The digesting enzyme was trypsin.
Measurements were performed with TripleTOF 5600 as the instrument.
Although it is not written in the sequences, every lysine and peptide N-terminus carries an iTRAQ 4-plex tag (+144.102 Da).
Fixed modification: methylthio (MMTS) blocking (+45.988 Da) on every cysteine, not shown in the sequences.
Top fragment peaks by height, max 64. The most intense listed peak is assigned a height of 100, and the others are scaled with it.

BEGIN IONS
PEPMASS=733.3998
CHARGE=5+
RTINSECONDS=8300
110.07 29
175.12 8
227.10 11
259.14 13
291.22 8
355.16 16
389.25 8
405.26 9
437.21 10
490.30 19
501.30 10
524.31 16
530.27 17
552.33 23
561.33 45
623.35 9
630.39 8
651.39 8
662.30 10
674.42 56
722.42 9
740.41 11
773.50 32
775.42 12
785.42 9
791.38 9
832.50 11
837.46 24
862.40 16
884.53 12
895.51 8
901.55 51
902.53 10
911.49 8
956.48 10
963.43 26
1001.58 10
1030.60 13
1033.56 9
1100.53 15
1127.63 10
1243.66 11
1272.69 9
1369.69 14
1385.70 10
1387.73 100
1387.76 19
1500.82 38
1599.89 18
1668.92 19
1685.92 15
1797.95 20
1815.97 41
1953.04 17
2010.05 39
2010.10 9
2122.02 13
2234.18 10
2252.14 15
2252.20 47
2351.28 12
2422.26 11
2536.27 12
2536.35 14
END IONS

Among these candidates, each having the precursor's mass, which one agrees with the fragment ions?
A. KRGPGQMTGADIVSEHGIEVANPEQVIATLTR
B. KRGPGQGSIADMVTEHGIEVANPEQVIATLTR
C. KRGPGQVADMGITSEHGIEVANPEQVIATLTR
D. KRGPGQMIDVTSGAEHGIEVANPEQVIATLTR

KRGPGQMTGADIVSEHGIEVANPEQVIATLTR, option A.

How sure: 0.99
Peak assignments: y1 175.12 | y3 389.25 | y4 490.30 | y5 561.33 | y6 674.42 | y7 773.50 | y8 901.55 | y9 1030.60 | y10 1127.63 | b10 1272.69 | b11 1387.73 | b12 1500.82 | b13 1599.89 | b15 1815.97 | b16 1953.04 | b17 2010.05 | b19 2252.20 | b20 2351.28 | b21 2422.26 | b22 2536.35 | y2-NH3 259.14 | y8-NH3 884.53 | b14-H2O 1668.92 | b15-H2O 1797.95 | b19-H2O 2234.18 | b30-NH3++ 1685.92 | int. PE 227.10 | int. EHGI 437.21 | imm(H) 110.07